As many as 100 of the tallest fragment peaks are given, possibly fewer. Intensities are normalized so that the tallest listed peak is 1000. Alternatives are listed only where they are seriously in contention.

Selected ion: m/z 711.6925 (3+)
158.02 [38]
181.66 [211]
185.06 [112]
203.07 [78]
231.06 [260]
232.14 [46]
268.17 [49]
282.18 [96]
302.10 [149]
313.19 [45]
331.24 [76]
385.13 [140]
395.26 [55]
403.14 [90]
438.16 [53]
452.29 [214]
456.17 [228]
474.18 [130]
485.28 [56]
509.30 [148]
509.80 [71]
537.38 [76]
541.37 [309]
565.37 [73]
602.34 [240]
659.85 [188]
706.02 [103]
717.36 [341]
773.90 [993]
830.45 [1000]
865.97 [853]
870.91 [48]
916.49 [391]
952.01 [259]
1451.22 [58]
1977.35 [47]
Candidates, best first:
  DDATAILDDADRFAQALVGR (99%)
Mods: none
Theoretical neutral mass: 2132.0498 Da
Bond coverage: 10 of 19
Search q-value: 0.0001
Protein: Aspartate carbamoyltransferase catalytic subunit (pyrB, P9WIT7)
Position in protein: 15-34
Species: Mycobacterium tuberculosis
Observed mass: 2132.056 Da
Labelled peaks: 232.14 [y2]; 509.30 [y9^2+]; 602.34 [y11^2+]; 659.85 [y12^2+]; 717.36 [y13^2+]; 773.90 [y14^2+]; 830.45 [y15^2+]; 865.97 [y16^2+]; 916.49 [y17^2+]; 952.01 [y18^2+]; 231.06 [b2]; 302.10 [b3]; 403.14 [b4]; 474.18 [b5]; 385.13 [b4-H2O]; 456.17 [b5-H2O]; 203.07 [a2]; 706.02 [precursor-NH3^3+]

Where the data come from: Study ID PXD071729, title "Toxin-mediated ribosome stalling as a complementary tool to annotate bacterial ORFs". Sample species: Mycobacterium tuberculosis H37Rv. Enzymatic digestion was performed using trypsin. MS/MS acquired on Orbitrap Eclipse.